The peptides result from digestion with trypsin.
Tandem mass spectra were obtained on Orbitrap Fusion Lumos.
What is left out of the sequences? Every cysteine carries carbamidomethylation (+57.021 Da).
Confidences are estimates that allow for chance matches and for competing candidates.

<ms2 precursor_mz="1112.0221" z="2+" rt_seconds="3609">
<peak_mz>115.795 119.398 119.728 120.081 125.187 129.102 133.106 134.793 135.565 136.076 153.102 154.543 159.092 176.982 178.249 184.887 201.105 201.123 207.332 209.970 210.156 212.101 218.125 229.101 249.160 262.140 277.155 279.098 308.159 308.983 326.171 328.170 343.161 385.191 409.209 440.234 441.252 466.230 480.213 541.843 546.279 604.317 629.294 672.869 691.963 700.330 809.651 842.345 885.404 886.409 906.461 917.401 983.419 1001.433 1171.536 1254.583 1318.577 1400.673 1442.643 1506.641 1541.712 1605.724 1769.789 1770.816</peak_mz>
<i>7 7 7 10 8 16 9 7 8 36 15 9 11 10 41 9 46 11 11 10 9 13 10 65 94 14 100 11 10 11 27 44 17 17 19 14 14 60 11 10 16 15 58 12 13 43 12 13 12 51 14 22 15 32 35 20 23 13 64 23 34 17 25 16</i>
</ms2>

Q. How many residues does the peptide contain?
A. Its length is 19 residues.

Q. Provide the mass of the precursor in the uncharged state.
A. M = (m/z − 1.00728) × 2 = 2222.030 Da.

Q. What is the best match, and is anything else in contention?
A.
1. IYLPMVGMM(+15.99)GIDWAYGFDK - 95%

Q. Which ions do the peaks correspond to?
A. F immonium at 120.08, y1-H2O at 129.10, Y immonium at 136.08, W immonium at 159.09, int PM-CO at 201.11, int PM at 229.10, a2 at 249.16, y2 at 262.14, b2 at 277.16, int PMV at 328.17, int PMVG at 385.19, y3 at 409.21, int LPMV at 441.25, y4 at 466.23, y5 at 629.29, y6 at 700.33, y16-CH4SO²⁺ at 885.40, y7 at 886.41, y16²⁺ at 917.40, y8-H2O at 983.42, y8 at 1001.43, y10 at 1171.54, y11-CH4SO at 1254.58, y11 at 1318.58, y13-CH4SO at 1442.64, y13 at 1506.64, y14-CH4SO at 1541.71